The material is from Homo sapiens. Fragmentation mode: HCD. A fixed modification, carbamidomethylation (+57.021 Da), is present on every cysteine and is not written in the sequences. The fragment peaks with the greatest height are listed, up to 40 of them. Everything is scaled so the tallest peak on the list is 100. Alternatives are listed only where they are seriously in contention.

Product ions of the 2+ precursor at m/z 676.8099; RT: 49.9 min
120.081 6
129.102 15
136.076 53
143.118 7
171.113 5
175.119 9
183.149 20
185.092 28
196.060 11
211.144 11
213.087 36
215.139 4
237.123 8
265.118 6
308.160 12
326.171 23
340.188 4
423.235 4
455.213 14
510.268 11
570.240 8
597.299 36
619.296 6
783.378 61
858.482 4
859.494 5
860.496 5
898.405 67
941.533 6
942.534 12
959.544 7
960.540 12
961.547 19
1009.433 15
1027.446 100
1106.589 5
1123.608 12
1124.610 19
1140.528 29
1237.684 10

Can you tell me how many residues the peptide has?
Residue count: 11.

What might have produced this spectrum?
{"DPIEDWSSTFR": 0.99}

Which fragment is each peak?
| m/z | ion |
|---|---|
| 175.119 | y1 |
| 423.235 | y3 |
| 510.268 | y4 |
| 597.299 | y5 |
| 783.378 | y6 |
| 898.405 | y7 |
| 1027.446 | y8 |
| 1140.528 | y9 |
| 619.296 | y10(2+) |
| 213.087 | b2 |
| 326.171 | b3 |
| 455.213 | b4 |
| 570.240 | b5 |
| 1009.433 | y8-H2O |
| 308.160 | b3-H2O |
| 185.092 | a2 |
| 183.149 | int(PI-CO) |
| 211.144 | int(PI) |
| 340.188 | int(PIE) |
| 120.081 | immonium F |

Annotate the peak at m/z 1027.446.
The ion y8 gives the peak at m/z 1027.446; it corresponds to the last 8 residues (EDWSSTFR), charge 1+.

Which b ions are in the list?
b2, b3, b4 and b5.

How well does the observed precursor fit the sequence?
+0.6 ppm, based on a calculated m/z of 676.8095.